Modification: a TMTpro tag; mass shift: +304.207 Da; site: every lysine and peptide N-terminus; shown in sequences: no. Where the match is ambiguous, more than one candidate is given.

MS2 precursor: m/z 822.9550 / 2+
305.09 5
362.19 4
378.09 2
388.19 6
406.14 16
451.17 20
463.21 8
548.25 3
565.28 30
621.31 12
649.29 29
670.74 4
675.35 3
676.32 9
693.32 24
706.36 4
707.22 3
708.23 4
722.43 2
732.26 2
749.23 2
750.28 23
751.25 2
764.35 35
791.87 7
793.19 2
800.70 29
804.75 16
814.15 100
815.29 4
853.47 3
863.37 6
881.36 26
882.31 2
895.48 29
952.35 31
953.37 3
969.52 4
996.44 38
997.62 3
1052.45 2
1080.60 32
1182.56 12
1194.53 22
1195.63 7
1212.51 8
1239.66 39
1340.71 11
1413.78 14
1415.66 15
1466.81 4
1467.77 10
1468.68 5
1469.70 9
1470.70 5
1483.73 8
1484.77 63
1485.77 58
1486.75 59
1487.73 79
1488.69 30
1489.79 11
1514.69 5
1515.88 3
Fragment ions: 451.17 -> y1, 565.28 -> y2, 693.32 -> y3, 764.35 -> y4, 895.48 -> y5, 996.44 -> y6, 1182.56 -> y7, 1239.66 -> y8, 406.14 -> b1, 463.21 -> b2, 649.29 -> b3, 750.28 -> b4, 881.36 -> b5, 952.35 -> b6, 1080.60 -> b7, 1194.53 -> b8, 548.25 -> y2-17, 675.35 -> y3-18, 676.32 -> y3-17, 732.26 -> b4-18, 863.37 -> b5-18, 378.09 -> a1, 621.31 -> a3, 722.43 -> a4, 853.47 -> a5, 1052.45 -> a7, 814.15 -> parent-18^2, 751.25 -> b4 M+1, 882.31 -> b5 M+1, 953.37 -> b6 M+1, 997.62 -> y6 M+1, 1195.63 -> b8 M+1
Leading candidate: TGWTMAQNK, probability 99%
PTMs: only the fixed ones; Bonds covered: 8 of 8; Protein match: KAT8 regulatory NSL complex subunit 3 (KANSL3, Q9P2N6); Location: 130-138; Taxon: Homo sapiens; Order not shown by the fragments: none

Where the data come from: The sample was prepared from Homo sapiens. Sample details: strain: THP-1; material: cells, anti-FLAG immunoprecipitate; treatment: anti-FLAG pull-down; mixed bait: parental, FLAG-KANSL2, FLAG-KANSL3, FLAG-KAT8. Digestion of the proteins employed trypsin. Measured on Orbitrap Fusion Lumos (CID). Low-resolution MS/MS; allow 0.5 m/z on fragment masses.